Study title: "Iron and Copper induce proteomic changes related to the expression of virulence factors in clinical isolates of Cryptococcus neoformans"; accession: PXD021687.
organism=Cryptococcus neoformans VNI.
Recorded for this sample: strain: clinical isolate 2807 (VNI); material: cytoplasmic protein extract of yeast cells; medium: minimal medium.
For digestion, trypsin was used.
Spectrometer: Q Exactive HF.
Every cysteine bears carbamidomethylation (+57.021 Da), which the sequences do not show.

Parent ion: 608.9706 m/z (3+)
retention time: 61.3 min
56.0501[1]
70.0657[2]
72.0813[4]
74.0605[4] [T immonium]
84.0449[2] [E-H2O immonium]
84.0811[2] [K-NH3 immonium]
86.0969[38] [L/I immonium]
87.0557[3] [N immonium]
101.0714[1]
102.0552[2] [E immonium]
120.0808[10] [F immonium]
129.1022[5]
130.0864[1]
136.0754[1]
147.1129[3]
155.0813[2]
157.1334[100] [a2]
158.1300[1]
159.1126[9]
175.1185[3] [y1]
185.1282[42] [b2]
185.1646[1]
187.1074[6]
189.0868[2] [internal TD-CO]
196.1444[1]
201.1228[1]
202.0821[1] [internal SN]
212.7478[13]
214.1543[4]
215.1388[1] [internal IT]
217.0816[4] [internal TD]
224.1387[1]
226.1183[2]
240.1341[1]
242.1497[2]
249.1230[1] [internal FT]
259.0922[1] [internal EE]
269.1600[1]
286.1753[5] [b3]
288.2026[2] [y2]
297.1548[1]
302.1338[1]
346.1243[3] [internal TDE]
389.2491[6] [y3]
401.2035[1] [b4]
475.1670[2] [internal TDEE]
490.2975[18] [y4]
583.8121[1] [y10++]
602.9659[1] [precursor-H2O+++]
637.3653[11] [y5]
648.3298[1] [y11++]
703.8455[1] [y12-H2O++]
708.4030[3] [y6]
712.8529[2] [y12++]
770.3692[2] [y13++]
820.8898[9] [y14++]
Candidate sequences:
#1 AITDEEKESNAFTTLR: 0.99
Share of listed intensity explained: 80% | Taxon: Cryptococcus neoformans | Observed mass: 1823.890 Da